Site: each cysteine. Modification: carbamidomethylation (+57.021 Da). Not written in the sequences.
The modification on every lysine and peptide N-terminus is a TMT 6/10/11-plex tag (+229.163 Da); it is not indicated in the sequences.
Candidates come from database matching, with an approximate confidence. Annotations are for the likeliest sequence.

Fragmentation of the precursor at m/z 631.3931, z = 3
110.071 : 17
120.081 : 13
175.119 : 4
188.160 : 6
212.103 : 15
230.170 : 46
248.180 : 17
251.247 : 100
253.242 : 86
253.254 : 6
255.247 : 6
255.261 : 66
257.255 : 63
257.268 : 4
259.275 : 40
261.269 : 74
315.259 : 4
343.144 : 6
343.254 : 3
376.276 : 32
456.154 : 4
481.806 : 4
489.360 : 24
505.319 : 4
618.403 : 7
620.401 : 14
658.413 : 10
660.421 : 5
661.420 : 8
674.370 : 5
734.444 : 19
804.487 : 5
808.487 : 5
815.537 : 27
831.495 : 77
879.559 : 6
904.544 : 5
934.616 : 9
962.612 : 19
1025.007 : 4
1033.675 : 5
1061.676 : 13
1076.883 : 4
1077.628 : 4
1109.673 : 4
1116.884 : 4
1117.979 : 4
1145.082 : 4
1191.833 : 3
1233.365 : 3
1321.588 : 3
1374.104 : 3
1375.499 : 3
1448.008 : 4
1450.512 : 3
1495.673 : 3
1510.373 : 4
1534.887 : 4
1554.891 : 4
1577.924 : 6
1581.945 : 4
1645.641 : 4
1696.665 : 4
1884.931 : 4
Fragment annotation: {"y1+": 376.276, "y2+": 489.360, "y3+": 620.401, "y4+": 734.444, "y5+": 831.495, "y7+": 1077.628, "b1+": 343.254, "b3+": 815.537, "b4+": 962.612, "b4++": 481.806, "b5+": 1061.676, "a1+": 315.259, "a4+": 934.616, "a5+": 1033.675, "int PNM": 343.144, "Imm-F": 120.081, "whole tag": 230.170}
Possible sequences: {"LKDFVPNMLK": "secure, 99%"}
Elemental formula: C80[13C]12H153N16[15N]3O20S | Mass error: +0.1 ppm | Matched intensity: 33% | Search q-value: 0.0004 | Taxon: Mytilus galloprovincialis | Order not fixed by the main ion series: K2-D3

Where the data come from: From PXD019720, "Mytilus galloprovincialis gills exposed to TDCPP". Material from Mytilus galloprovincialis was analysed. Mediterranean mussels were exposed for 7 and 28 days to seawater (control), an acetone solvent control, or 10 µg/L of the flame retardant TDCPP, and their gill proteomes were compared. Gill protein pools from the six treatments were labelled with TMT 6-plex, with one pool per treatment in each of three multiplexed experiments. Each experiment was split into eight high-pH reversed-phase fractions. Recorded for this sample: run type: fraction series; material: gills; mixed conditions: control, solvent control (acetone) and TDCPP 10 µg/L at 7 and 28 days; extract: high pH reversed-phase peptide fraction; fraction: fraction 8. The proteins had been digested by trypsin. Acquisition was done on LTQ Orbitrap Elite.